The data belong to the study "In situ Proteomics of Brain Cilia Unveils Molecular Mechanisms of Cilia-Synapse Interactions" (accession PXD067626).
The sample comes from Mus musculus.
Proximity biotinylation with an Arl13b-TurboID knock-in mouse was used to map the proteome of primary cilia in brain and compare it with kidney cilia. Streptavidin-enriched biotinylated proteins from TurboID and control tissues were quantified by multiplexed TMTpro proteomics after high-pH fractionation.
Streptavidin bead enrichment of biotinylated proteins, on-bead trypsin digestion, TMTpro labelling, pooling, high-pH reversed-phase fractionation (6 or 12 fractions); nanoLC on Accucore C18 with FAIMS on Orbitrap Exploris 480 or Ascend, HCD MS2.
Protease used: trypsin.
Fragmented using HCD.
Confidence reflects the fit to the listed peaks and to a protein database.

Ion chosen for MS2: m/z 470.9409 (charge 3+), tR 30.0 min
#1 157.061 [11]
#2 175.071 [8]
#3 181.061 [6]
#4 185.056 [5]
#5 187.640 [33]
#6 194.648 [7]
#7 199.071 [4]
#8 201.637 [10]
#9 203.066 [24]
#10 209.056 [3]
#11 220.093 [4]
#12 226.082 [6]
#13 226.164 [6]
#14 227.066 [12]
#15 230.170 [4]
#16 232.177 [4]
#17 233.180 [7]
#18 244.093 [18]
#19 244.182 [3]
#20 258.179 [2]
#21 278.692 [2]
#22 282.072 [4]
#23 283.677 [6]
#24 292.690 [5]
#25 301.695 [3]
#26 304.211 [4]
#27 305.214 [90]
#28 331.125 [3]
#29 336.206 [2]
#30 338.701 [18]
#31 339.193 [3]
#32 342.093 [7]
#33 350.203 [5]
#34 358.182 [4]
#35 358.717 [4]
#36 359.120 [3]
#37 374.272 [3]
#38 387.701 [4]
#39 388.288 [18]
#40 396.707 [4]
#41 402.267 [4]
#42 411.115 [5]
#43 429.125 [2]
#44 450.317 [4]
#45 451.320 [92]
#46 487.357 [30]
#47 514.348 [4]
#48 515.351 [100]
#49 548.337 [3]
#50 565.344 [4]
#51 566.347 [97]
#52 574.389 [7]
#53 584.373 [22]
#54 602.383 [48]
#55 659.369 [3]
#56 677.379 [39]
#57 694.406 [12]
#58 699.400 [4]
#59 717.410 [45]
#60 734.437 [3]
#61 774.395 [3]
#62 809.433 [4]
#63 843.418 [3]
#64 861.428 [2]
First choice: [TMTpro]-PLSDQDK[TMTpro] (near certain, 99%)
Intensity explained: 77% | Measured neutral mass: 1409.801 Da | Order not fixed by the main ion series: none
Peak identities: 175.071 -> internal SD-CO; 185.056 -> internal SD-H2O; 203.066 -> internal SD; 226.164 -> y1++; 244.093 -> internal DQ; 283.677 -> y2++; 305.214 -> intact tag; 331.125 -> internal SDQ; 338.701 -> y3-H2O++; 339.193 -> y3-NH3++; 359.120 -> internal DQD; 374.272 -> a1+; 396.707 -> y4-NH3++; 402.267 -> b1+; 451.320 -> y1+; 487.357 -> a2+; 515.351 -> b2+; 548.337 -> y2-H2O+; 566.347 -> y2+; 574.389 -> a3+; 584.373 -> b3-H2O+; 602.383 -> b3+; 677.379 -> y3-NH3+; 694.406 -> y3+; 699.400 -> b4-H2O+; 717.410 -> b4+; 809.433 -> y4+